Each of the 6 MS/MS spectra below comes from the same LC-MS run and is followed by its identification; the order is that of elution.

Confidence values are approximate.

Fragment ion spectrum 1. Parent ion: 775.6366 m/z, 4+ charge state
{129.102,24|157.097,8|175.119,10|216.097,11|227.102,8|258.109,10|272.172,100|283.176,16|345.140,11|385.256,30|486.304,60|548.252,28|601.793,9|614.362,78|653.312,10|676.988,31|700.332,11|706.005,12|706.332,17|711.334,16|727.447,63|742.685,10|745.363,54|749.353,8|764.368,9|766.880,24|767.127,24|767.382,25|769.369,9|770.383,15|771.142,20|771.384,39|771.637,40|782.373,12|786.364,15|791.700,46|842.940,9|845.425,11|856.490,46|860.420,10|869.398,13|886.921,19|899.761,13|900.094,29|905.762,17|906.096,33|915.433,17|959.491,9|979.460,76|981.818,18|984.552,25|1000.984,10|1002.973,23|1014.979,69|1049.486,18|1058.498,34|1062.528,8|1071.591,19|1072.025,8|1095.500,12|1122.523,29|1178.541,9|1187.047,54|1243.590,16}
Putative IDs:
1) GVSSQRASSVNEMRPGEGQASQELQTLPR 99%
Precursor neutral mass: 3098.517 Da
Interpreted peaks:
{129.102,24 = a2|157.097,8 = b2|175.119,10 = y1|216.097,11 = int SQ|227.102,8 = ?|258.109,10 = int QE|272.172,100 = y2|283.176,16 = ?|345.140,11 = int SQE|385.256,30 = y3|486.304,60 = y4|548.252,28 = ?|601.793,9 = b12++|614.362,78 = y5|653.312,10 = b19+++|676.988,31 = b20+++|700.332,11 = ?|706.005,12 = b21+++|706.332,17 = ?|711.334,16 = ?|727.447,63 = y6|742.685,10 = ?|745.363,54 = b14++|749.353,8 = ?|764.368,9 = ?|766.880,24 = ?|767.127,24 = ?|767.382,25 = ?|769.369,9 = ?|770.383,15 = ?|771.142,20 = p-H2O++++|771.384,39 = p-NH3++++|771.637,40 = p-NH3++++ 13C|782.373,12 = ?|786.364,15 = ?|791.700,46 = b23+++|842.940,9 = ?|845.425,11 = ?|856.490,46 = y7|860.420,10 = b9|869.398,13 = ?|886.921,19 = b17++|899.761,13 = ?|900.094,29 = ?|905.762,17 = b26+++|906.096,33 = b26+++ 13C|915.433,17 = b18++|959.491,9 = b10|979.460,76 = b19++|981.818,18 = y27+++|984.552,25 = y8|1000.984,10 = ?|1002.973,23 = ?|1014.979,69 = b20++|1049.486,18 = b21-H2O++|1058.498,34 = b21++|1062.528,8 = ?|1071.591,19 = ?|1072.025,8 = ?|1095.500,12 = ?|1122.523,29 = b22++|1178.541,9 = b23-NH3++|1187.047,54 = b23++|1243.590,16 = b24++}

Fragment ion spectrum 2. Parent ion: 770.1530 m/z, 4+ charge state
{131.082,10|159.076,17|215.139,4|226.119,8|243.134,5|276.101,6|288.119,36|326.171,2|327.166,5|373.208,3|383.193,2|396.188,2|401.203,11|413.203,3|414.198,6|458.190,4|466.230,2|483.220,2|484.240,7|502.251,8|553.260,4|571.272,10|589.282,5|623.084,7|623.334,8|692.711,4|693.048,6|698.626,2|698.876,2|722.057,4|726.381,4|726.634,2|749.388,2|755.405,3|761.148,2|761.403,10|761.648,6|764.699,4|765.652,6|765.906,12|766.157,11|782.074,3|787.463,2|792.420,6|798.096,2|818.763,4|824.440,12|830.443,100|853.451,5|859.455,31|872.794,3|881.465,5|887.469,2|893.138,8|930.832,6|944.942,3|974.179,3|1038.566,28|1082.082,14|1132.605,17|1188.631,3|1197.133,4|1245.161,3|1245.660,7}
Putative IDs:
1) SAELTSPQTSPFEEHTILTHKQGLQAVK 90%
Precursor neutral mass: 3076.583 Da
Interpreted peaks:
{131.082,10 = a2|159.076,17 = b2|215.139,4 = int LT|226.119,8 = int PQ|243.134,5 = int EL|276.101,6 = ?|288.119,36 = b3|326.171,2 = ?|327.166,5 = int PQT|373.208,3 = a4|383.193,2 = b4-H2O|396.188,2 = ?|401.203,11 = b4|413.203,3 = ?|414.198,6 = int TSPQ|458.190,4 = ?|466.230,2 = ?|483.220,2 = ?|484.240,7 = b5-H2O|502.251,8 = b5|553.260,4 = ?|571.272,10 = b6-H2O|589.282,5 = b6|623.084,7 = ?|623.334,8 = ?|692.711,4 = y18+++|693.048,6 = y18+++ 13C|698.626,2 = ?|698.876,2 = ?|722.057,4 = ?|726.381,4 = ?|726.634,2 = ?|749.388,2 = ?|755.405,3 = y20+++|761.148,2 = ?|761.403,10 = ?|761.648,6 = ?|764.699,4 = ?|765.652,6 = p-H2O++++|765.906,12 = p-H2O++++ 13C|766.157,11 = p-H2O++++ 13C2|782.074,3 = ?|787.463,2 = y14++|792.420,6 = ?|798.096,2 = y21+++|818.763,4 = ?|824.440,12 = ?|830.443,100 = y22+++|853.451,5 = ?|859.455,31 = y23+++|872.794,3 = ?|881.465,5 = ?|887.469,2 = ?|893.138,8 = y24+++|930.832,6 = y25+++|944.942,3 = ?|974.179,3 = ?|1038.566,28 = y18++|1082.082,14 = y19++|1132.605,17 = y20++|1188.631,3 = ?|1197.133,4 = ?|1245.161,3 = y22++|1245.660,7 = y22++ 13C}

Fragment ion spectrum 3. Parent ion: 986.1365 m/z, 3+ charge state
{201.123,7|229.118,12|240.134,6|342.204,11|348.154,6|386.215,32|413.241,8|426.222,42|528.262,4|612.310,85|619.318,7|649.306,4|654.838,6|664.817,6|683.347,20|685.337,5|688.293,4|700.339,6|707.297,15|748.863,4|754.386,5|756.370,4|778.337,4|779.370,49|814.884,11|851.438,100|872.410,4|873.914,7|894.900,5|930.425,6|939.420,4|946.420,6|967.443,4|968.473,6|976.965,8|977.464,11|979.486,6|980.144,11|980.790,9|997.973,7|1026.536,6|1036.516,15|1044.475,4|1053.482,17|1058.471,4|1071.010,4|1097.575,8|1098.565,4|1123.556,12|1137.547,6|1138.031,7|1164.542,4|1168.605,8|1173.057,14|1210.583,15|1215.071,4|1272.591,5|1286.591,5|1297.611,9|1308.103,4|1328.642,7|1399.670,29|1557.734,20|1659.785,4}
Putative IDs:
1) DILADC(+57.02)KPLAAC(+57.02)APYSSSGQPAAPEPGGR 99%
Precursor neutral mass: 2955.388 Da
Interpreted peaks:
{201.123,7 = a2|229.118,12 = b2|240.134,6 = int PAA|342.204,11 = b3|348.154,6 = int PYS|386.215,32 = y4|413.241,8 = b4|426.222,42 = y9++|528.262,4 = b5|612.310,85 = y6|619.318,7 = ?|649.306,4 = y14++|654.838,6 = ?|664.817,6 = b12++|683.347,20 = y7|685.337,5 = ?|688.293,4 = b6|700.339,6 = b13++|707.297,15 = ?|748.863,4 = b14++|754.386,5 = y8|756.370,4 = ?|778.337,4 = ?|779.370,49 = y16++|814.884,11 = y17++|851.438,100 = y9|872.410,4 = y26+++|873.914,7 = b16++|894.900,5 = y18++|930.425,6 = y19++|939.420,4 = ?|946.420,6 = ?|967.443,4 = ?|968.473,6 = ?|976.965,8 = ?|977.464,11 = ?|979.486,6 = y10|980.144,11 = p-H2O+++|980.790,9 = ?|997.973,7 = ?|1026.536,6 = b9|1036.516,15 = y11|1044.475,4 = b20-H2O++|1053.482,17 = b20++|1058.471,4 = ?|1071.010,4 = y22++|1097.575,8 = b10|1098.565,4 = ?|1123.556,12 = y12|1137.547,6 = b22++|1138.031,7 = ?|1164.542,4 = b23-NH3++|1168.605,8 = b11|1173.057,14 = b23++|1210.583,15 = y13|1215.071,4 = y24++|1272.591,5 = y25++|1286.591,5 = ?|1297.611,9 = y14|1308.103,4 = y26++|1328.642,7 = b12|1399.670,29 = b13|1557.734,20 = y16|1659.785,4 = b15}

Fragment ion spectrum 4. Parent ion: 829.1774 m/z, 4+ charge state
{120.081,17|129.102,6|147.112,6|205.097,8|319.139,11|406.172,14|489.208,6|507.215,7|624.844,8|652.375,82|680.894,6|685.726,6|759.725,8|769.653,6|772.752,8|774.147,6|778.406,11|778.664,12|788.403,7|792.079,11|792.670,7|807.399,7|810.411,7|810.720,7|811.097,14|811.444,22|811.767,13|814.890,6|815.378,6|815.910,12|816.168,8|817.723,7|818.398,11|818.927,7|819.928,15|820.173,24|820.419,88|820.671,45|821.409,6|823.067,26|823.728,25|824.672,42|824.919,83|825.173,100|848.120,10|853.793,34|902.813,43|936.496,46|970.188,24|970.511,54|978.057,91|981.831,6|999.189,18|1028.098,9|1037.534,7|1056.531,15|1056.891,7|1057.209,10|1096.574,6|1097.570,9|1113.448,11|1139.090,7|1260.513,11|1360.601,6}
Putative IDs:
1) FGNSTTFQDDFVPQEIKPRQSFKPSSVVK 90%
Precursor neutral mass: 3312.680 Da
Interpreted peaks:
{120.081,17 = imm. F|129.102,6 = y1-H2O|147.112,6 = y1|205.097,8 = b2|319.139,11 = b3|406.172,14 = b4|489.208,6 = b5-H2O|507.215,7 = b5|624.844,8 = ?|652.375,82 = y17+++|680.894,6 = ?|685.726,6 = ?|759.725,8 = ?|769.653,6 = ?|772.752,8 = y20+++|774.147,6 = ?|778.406,11 = ?|778.664,12 = ?|788.403,7 = ?|792.079,11 = ?|792.670,7 = ?|807.399,7 = ?|810.411,7 = ?|810.720,7 = ?|811.097,14 = y21+++|811.444,22 = ?|811.767,13 = ?|814.890,6 = ?|815.378,6 = ?|815.910,12 = ?|816.168,8 = ?|817.723,7 = ?|818.398,11 = ?|818.927,7 = ?|819.928,15 = ?|820.173,24 = ?|820.419,88 = ?|820.671,45 = ?|821.409,6 = ?|823.067,26 = ?|823.728,25 = ?|824.672,42 = p-H2O++++|824.919,83 = p-NH3++++|825.173,100 = p-NH3++++ 13C|848.120,10 = ?|853.793,34 = y22+++|902.813,43 = y23+++|936.496,46 = y24+++|970.188,24 = y25+++|970.511,54 = ?|978.057,91 = y17++|981.831,6 = ?|999.189,18 = y26+++|1028.098,9 = ?|1037.534,7 = ?|1056.531,15 = b28+++|1056.891,7 = ?|1057.209,10 = ?|1096.574,6 = ?|1097.570,9 = ?|1113.448,11 = b10|1139.090,7 = ?|1260.513,11 = b11|1360.601,6 = ?}

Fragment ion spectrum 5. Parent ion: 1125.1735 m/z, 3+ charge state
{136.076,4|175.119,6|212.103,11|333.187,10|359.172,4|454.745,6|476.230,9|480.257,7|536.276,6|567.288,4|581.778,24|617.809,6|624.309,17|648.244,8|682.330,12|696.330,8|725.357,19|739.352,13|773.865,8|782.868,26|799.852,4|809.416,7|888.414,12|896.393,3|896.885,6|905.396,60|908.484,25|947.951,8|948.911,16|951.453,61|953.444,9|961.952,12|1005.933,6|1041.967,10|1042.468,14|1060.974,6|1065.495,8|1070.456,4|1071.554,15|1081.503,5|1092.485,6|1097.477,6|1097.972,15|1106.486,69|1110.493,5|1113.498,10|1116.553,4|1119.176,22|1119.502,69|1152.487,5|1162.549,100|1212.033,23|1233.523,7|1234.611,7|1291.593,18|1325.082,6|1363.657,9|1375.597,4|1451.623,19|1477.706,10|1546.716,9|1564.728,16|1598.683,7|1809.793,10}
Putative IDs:
1) PPTERDLVYYENSPNFC(+57.02)EPNPETGSFGTR 99%
Precursor neutral mass: 3372.499 Da
Interpreted peaks:
{136.076,4 = imm. Y|175.119,6 = y1|212.103,11 = int PN|333.187,10 = y3|359.172,4 = int PNF|454.745,6 = b8++|476.230,9 = y9++|480.257,7 = y4|536.276,6 = b9++|567.288,4 = y5|581.778,24 = y11++|617.809,6 = b10++|624.309,17 = y6|648.244,8 = int PNFC(+57.02)E|682.330,12 = b11++|696.330,8 = b6|725.357,19 = y7|739.352,13 = b12++|773.865,8 = b13-H2O++|782.868,26 = b13++|799.852,4 = y14++|809.416,7 = b7|888.414,12 = b15++|896.393,3 = y16-H2O++|896.885,6 = y16-NH3++|905.396,60 = y16++|908.484,25 = b8|947.951,8 = ?|948.911,16 = y17++|951.453,61 = y9|953.444,9 = b16-NH3++|961.952,12 = b16++|1005.933,6 = y18++|1041.967,10 = b17++|1042.468,14 = b17++ 13C|1060.974,6 = ?|1065.495,8 = y10|1070.456,4 = y19++|1071.554,15 = b9|1081.503,5 = ?|1092.485,6 = ?|1097.477,6 = b18-H2O++|1097.972,15 = b18-NH3++|1106.486,69 = b18++|1110.493,5 = ?|1113.498,10 = ?|1116.553,4 = ?|1119.176,22 = p-H2O+++|1119.502,69 = p-NH3+++|1152.487,5 = ?|1162.549,100 = y11|1212.033,23 = b20++|1233.523,7 = y21++|1234.611,7 = b10|1291.593,18 = y12|1325.082,6 = b22++|1363.657,9 = b11|1375.597,4 = b23++|1451.623,19 = y13|1477.706,10 = b12|1546.716,9 = b13-H2O|1564.728,16 = b13|1598.683,7 = y14|1809.793,10 = y16}

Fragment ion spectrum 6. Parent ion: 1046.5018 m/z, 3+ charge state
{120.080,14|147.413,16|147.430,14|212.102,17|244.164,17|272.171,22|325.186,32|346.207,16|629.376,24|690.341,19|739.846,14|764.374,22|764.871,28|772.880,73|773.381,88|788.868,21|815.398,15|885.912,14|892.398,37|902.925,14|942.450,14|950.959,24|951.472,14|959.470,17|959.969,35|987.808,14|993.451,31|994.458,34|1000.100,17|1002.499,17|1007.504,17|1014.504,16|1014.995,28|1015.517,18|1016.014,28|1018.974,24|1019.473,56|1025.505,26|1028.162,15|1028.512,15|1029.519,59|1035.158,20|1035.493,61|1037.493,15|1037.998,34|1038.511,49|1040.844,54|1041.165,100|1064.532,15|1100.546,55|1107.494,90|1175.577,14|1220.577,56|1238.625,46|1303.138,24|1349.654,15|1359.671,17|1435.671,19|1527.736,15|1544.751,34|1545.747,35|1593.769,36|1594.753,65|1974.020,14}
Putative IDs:
1) ASFNNESSLRELSGTPNLLNTSDSEQAQK 90%
Precursor neutral mass: 3136.484 Da
Interpreted peaks:
{120.080,14 = imm. F|147.413,16 = ?|147.430,14 = ?|212.102,17 = ?|244.164,17 = ?|272.171,22 = ?|325.186,32 = int PNL|346.207,16 = y3|629.376,24 = ?|690.341,19 = y6|739.846,14 = ?|764.374,22 = y14-NH3++|764.871,28 = y14-NH3++ 13C|772.880,73 = y14++|773.381,88 = y14++ 13C|788.868,21 = b15-NH3++|815.398,15 = ?|885.912,14 = ?|892.398,37 = y8|902.925,14 = b17++|942.450,14 = ?|950.959,24 = b18-NH3++|951.472,14 = ?|959.470,17 = b18++|959.969,35 = b18++ 13C|987.808,14 = ?|993.451,31 = y9|994.458,34 = y9 13C|1000.100,17 = ?|1002.499,17 = ?|1007.504,17 = b19-NH3++|1014.504,16 = ?|1014.995,28 = ?|1015.517,18 = ?|1016.014,28 = b19++|1018.974,24 = ?|1019.473,56 = ?|1025.505,26 = ?|1028.162,15 = ?|1028.512,15 = ?|1029.519,59 = ?|1035.158,20 = ?|1035.493,61 = ?|1037.493,15 = ?|1037.998,34 = ?|1038.511,49 = ?|1040.844,54 = p-NH3+++|1041.165,100 = ?|1064.532,15 = b20-NH3++|1100.546,55 = ?|1107.494,90 = y10|1175.577,14 = ?|1220.577,56 = y11|1238.625,46 = ?|1303.138,24 = ?|1349.654,15 = ?|1359.671,17 = y25++|1435.671,19 = b13|1527.736,15 = y14-NH3|1544.751,34 = y14|1545.747,35 = y14 13C|1593.769,36 = b15|1594.753,65 = ?|1974.020,14 = ?}

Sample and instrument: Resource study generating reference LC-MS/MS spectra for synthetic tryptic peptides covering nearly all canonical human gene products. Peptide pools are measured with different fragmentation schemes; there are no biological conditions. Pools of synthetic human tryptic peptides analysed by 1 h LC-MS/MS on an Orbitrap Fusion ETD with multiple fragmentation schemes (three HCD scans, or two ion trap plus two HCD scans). Experimental condition: run type: standard. The fragments were produced by HCD. No biological sample was used; the peptides were synthesised.